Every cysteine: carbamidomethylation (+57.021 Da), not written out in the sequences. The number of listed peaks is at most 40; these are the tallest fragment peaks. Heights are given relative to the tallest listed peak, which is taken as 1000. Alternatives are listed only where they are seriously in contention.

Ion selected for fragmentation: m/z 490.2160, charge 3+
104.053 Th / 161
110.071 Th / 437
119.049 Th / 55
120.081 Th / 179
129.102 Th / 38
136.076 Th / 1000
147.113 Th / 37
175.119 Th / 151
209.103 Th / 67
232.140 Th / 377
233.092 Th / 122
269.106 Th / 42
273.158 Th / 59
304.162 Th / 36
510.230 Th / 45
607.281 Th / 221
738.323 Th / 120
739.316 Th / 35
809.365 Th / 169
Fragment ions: 104.053 is imm. M; 110.071 is imm. H; 136.076 is imm. Y; 175.119 is y1; 209.103 is internal HA; 232.140 is y2; 269.106 is internal MH; 510.230 is y4; 607.281 is y5; 738.323 is y6; 809.365 is y7
ID: YDLMHAMPYDGR [0.99]
PTMs: none
Chemical formula: C64H93N17O19S2
Precursor mass error: -0.9 ppm
Share of listed intensity explained: 83%
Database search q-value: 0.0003
Order not fixed by the main ion series: Y1-H5, Y9-D10

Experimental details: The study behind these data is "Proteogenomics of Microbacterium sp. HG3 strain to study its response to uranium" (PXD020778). Sample source (organism): Microbacterium sp. Digestion of the proteins employed trypsin. Run on Q Exactive HF.